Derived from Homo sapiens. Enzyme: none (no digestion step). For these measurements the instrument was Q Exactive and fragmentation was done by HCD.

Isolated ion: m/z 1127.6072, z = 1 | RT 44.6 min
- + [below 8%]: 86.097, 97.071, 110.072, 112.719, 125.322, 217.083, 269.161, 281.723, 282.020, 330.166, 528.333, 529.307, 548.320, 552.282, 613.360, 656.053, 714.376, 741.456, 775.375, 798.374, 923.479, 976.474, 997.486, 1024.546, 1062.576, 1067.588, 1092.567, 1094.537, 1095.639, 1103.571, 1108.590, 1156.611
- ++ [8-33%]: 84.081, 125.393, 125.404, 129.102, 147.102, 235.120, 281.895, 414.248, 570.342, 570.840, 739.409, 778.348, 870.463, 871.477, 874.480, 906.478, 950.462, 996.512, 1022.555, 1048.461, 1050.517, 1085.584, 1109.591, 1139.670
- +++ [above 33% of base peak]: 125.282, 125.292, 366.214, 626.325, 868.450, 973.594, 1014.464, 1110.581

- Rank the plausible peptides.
  - KERPDLEQL (confidence 99%)

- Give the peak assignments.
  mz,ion
84.081,immonium K-NH3
86.097,immonium L/I
414.248,b3
626.325,b5
714.376,y6
739.409,b6
868.450,b7
870.463,y7
996.512,b8
1109.591,precursor-H2O
1110.581,precursor-NH3

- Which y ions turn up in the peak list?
  y6 and y7.